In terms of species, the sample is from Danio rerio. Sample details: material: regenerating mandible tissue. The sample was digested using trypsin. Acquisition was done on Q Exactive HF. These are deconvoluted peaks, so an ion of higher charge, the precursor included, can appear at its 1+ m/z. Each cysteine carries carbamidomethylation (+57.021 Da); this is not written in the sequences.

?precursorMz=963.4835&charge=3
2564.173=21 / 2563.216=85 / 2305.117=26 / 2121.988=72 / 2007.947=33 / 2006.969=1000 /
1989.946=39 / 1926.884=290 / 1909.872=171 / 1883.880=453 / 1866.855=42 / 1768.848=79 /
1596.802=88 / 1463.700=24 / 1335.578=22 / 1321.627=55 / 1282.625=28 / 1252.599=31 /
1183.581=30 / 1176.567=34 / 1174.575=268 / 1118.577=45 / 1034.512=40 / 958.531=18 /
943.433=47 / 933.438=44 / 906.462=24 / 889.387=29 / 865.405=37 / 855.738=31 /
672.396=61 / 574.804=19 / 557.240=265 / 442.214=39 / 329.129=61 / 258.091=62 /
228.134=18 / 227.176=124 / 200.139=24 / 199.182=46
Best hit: LLVPCALDPPNASCYVCASKPEVTVK (confidence 0.60)
Neutral mass: 2887.429 Da
Assignments:
199.182  a2
227.176  b2
329.129  internal-PCA
442.214  internal-PCAL
557.240  internal-PCALD
672.396  y6
1118.577  y10
1989.946  y18-17
2006.969  y18
2121.988  y19
2563.216  y23